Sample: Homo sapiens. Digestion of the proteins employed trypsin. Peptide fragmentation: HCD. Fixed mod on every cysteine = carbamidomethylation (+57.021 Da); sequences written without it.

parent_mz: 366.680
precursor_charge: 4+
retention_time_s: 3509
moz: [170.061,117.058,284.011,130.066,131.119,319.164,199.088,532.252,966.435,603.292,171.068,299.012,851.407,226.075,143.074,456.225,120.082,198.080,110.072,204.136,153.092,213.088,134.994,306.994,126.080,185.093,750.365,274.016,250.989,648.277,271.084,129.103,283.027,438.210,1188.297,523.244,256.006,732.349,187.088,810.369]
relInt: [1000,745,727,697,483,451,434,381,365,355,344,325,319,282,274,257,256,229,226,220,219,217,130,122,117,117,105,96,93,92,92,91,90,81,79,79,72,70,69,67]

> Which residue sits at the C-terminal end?
Lysine, K.

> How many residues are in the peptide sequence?
12 residues.

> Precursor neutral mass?
It comes to 1462.691 Da, via (m/z − 1.00728) × 4.

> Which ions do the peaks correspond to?
* 204.136 = y2
* 319.164 = y3
* 456.225 = y4
* 603.292 = y5
* 750.365 = y6
* 851.407 = y7
* 966.435 = y8
* 532.252 = y9^2
* 129.103 = y1-H2O
* 438.210 = y4-H2O
* 523.244 = y9-H2O^2
* 110.072 = imm H
* 120.082 = imm F

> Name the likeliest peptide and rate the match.
IWTPDTFFHN[+0.9840]GK
Estimated probability: 90%